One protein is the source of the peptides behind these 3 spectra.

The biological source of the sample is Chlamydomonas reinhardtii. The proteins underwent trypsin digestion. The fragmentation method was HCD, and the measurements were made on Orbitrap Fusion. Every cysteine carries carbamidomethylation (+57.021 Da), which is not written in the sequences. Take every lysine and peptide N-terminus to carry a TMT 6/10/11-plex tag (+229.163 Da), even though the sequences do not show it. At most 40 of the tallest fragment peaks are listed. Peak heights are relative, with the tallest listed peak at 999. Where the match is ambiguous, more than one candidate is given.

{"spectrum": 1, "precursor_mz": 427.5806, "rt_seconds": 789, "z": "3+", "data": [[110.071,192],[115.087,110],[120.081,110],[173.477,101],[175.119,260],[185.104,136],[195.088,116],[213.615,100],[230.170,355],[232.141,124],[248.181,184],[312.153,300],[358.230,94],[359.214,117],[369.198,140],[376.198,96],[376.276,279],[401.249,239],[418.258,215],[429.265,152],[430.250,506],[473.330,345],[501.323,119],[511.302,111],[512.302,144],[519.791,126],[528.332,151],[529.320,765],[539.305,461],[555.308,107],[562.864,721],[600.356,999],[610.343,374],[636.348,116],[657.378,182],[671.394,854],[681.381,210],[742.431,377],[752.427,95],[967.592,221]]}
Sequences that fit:
#1 EAVAAALGHGR (prob. 99%)
Fragment matches: 175.119 (y1), 232.141 (y2), 369.198 (y3), 185.104 (y3^2), 213.615 (y4^2), 539.305 (y5), 610.343 (y6), 681.381 (y7), 359.214 (b1), 430.250 (b2), 529.320 (b3), 600.356 (b4), 671.394 (b5), 742.431 (b6), 501.323 (a3), 195.088 (int. GH), 110.071 (imm H), 230.170 (intact tag)

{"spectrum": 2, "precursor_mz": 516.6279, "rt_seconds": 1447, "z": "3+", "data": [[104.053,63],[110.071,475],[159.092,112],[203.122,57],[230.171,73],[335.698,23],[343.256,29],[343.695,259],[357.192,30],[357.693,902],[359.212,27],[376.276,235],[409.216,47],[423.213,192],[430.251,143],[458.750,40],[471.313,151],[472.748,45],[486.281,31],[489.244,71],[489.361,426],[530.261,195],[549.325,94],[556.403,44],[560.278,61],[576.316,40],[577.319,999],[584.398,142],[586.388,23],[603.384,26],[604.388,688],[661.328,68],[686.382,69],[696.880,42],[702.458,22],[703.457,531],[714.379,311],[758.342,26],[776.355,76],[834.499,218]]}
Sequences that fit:
#1 EAFHMVDLK (prob. 99%)
Fragment matches: 376.276 (y1), 489.361 (y2), 604.388 (y3), 703.457 (y4), 834.499 (y5), 486.281 (y6^2), 359.212 (b1), 430.251 (b2), 577.319 (b3), 714.379 (b4), 357.693 (b4^2), 423.213 (b5^2), 472.748 (b6^2), 530.261 (b7^2), 549.325 (a3), 686.382 (a4), 104.053 (imm M), 110.071 (imm H), 230.171 (intact tag)

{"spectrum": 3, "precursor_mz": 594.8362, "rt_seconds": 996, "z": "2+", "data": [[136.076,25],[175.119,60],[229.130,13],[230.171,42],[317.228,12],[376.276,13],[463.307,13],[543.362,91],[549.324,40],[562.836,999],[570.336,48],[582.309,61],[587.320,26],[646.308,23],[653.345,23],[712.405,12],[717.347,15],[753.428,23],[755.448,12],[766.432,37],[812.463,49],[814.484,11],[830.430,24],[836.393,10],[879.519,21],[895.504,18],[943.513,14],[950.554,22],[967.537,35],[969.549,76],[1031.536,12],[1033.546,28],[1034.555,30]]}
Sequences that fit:
#1 M(+15.99)GPDALLAR (prob. 99%)
Fragment matches: 175.119 (y1), 543.362 (y5), 755.448 (y7), 812.463 (y8), 646.308 (b4), 717.347 (b5), 830.430 (b6), 943.513 (b7), 229.130 (y2-NH3), 582.309 (b4-CH4SO), 653.345 (b5-CH4SO), 766.432 (b6-CH4SO), 879.519 (b7-CH4SO), 950.554 (b8-CH4SO), 562.836 (precursor-CH4SO^2), 230.171 (intact tag)

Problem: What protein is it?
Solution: Uncharacterized protein (CHLRE_08g362550v5, A8J4D6).

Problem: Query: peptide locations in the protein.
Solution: MGPDALLAR (256-264), EAFHMVDLK (303-311), EAVAAALGHGR (332-342).

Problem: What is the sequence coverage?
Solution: They cover 8% of the protein, 29 of its 342 residues.